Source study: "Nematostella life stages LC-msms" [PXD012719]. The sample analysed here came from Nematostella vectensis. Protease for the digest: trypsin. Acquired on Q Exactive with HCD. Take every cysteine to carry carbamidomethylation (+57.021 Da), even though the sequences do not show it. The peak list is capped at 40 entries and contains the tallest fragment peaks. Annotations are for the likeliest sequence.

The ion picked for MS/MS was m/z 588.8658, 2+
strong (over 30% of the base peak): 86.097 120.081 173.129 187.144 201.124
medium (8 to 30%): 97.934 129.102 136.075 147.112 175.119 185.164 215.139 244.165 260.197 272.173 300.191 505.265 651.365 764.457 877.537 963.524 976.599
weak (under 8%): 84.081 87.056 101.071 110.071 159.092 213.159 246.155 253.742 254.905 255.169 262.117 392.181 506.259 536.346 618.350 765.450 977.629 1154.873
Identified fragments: y1 +K (147.112), y2 +I (260.197), y4 +YI (536.346), y5 +D (651.365), y6 +L (764.457), y7 +L (877.537), y8 +V (976.599), b2 +SL (201.124), b3 +V (300.191), y1-H2O (129.102), a2 (173.129), int(LV-CO) (185.164), int(LV) (213.159), int(LDY) (392.181), int(LLDY) (505.265), Imm-K-NH3 (84.081), Imm-L/I (86.097), Imm-Y (136.075)
Hits:
1. SLVLLDYIIK 0.99
Modifications: none
Bond coverage: 7 of 9
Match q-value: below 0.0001
Precursor neutral mass: 1175.717 Da
Order not fixed by the main ion series: S1-L2, Y7-I8